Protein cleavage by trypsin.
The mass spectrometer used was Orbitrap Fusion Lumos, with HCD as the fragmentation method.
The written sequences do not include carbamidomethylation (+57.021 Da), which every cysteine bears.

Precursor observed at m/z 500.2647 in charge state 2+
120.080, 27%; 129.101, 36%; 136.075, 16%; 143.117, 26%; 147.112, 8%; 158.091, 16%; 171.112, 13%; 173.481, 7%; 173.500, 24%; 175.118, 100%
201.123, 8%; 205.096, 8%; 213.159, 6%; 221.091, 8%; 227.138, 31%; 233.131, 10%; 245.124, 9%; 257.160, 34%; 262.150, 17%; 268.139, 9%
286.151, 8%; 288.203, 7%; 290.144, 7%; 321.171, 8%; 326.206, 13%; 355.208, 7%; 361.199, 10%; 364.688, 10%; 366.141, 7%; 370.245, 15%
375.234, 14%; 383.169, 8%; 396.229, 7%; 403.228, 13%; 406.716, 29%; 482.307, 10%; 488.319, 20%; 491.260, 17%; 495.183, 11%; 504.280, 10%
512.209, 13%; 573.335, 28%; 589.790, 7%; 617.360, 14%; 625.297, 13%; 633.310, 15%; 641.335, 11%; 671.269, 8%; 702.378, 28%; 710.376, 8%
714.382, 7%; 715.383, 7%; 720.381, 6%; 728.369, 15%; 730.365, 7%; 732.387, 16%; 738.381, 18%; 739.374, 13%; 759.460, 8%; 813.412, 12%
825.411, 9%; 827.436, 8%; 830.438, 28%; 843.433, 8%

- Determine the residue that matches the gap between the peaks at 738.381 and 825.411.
  The gap comes to 87.030. The residue that fits is serine (S), residue mass 87.032.

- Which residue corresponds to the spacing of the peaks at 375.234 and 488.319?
  The observed gap, 113.085, agrees with the residue mass of leucine or isoleucine (L/I), 113.084.

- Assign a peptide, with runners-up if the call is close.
  [Gln->pyro-Glu]-QRDELLSR (99%)

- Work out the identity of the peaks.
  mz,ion
175.118,y1+ +R
262.150,y2+ +S
375.234,y3+ +L
488.319,y4+ +L
617.360,y5+ +E
732.387,y6+ +D
268.139,b2+ +[Gln->pyro-Glu]-QR
383.169,b3+ +D
512.209,b4+ +E
625.297,b5+ +L
738.381,b6+ +L
825.411,b7+ +S
158.091,y1-NH3+
245.124,y2-NH3+
714.382,y6-H2O+
366.141,b3-NH3+
495.183,b4-NH3+
491.260,parent-H2O++

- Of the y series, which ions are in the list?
  y1, y2, y3, y4, y5 and y6.